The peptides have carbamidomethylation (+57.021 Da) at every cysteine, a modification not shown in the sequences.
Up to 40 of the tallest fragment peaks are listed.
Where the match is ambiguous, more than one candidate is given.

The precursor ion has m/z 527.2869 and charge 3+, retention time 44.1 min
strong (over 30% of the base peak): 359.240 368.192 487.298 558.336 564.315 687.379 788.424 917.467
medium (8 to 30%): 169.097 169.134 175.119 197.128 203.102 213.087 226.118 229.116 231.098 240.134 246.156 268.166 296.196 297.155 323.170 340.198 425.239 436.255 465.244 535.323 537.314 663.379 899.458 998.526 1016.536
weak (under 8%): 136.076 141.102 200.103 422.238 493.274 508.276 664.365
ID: AGPAAPVVETEAQIAR
Probability correct: 0.99
Molecular formula: C68H114N20O23 | Precursor mass error: +1.5 ppm | Matched intensity: 94% | Bond coverage: 13 of 15 | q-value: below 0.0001 | Organism: Sordaria macrospora | Neutral mass: 1578.839 Da
Fragment matches: int. PA-28 at 141.102 | int. PA at 169.097 | int. PV-28 at 169.134 | y1 at 175.119 | int. PV at 197.128 | int. AQ at 200.103 | int. ET-28 at 203.102 | int. ET-18 at 213.087 | b3 at 226.118 | int. VE at 229.116 | int. ET at 231.098 | int. PAA at 240.134 | y2 at 246.156 | int. APV at 268.166 | int. PVV at 296.196 | b4 at 297.155 | a5 at 340.198 | y3 at 359.240 | b5 at 368.192 | int. PVVE at 425.239 | int. PAAPV at 436.255 | b6 at 465.244 | y4 at 487.298 | int. PAAPVV at 535.323 | y5 at 558.336 | b7 at 564.315 | b8 at 663.379 | y6 at 687.379 | y7 at 788.424 | y8-18 at 899.458 | y8 at 917.467 | y9-18 at 998.526 | y9 at 1016.536

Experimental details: The sample was taken from Sordaria macrospora. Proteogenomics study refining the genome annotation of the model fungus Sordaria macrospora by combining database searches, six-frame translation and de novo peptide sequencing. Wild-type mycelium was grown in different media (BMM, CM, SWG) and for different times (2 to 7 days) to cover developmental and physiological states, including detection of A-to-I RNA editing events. Sample conditions: strain: R19027 (wild type); genotype: wild type; genome: PRJNA391581; material: mycelium; time: 7 days; medium: BMM liquid medium; method: trypsin digestion, pH 8. The peptides come from proteins digested with trypsin.